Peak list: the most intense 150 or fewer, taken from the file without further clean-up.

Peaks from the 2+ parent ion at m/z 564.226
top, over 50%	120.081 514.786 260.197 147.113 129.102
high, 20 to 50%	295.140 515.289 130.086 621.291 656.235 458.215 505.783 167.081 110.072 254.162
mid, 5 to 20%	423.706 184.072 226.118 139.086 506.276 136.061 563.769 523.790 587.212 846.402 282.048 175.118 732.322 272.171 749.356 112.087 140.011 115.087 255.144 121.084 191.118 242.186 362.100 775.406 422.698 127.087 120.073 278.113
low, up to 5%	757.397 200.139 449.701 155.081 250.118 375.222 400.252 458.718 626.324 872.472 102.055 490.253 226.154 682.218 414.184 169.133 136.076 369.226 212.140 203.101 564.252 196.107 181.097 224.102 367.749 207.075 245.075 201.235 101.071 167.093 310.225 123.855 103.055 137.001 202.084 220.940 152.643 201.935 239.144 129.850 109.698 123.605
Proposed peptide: GGS(+79.97)PQMDDIK [very strong]
Formula: C42H71N12O20PS | Intensity explained: 36% | Bonds covered: 7 of 9 | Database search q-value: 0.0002 | Protein match: Translation initiation factor eIF2B subunit epsilon (EIF2B5, Q13144) | Residues: 542-551 | Taxon: Homo sapiens | Neutral mass: 1126.437 Da | Residues whose order the peaks leave open: G1-S3
Assigned peaks:
260.197  y2
147.113  y1
129.102  y1-H2O
130.086  y1-NH3
621.291  y5
458.215  y8-H3PO4++
423.706  y7++
184.072  b3-H3PO4
587.212  int PQMDD
846.402  y7
282.048  b3
732.322  y6-NH3
749.356  y6
242.186  y2-H2O
362.100  int MDD
375.222  y3
458.718  y8-H3PO4++ iso1
490.253  y4
101.071  imm. Q

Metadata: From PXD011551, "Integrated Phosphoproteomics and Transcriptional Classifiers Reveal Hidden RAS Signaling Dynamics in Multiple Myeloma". The material is from Homo sapiens. Sample details: health: multiple myeloma; strain: AMO-1; extract: phosphopeptide enrichment (Fe3+-IMAC). The proteins had been digested by trypsin. Data were collected with HCD fragmentation on Q Exactive Plus.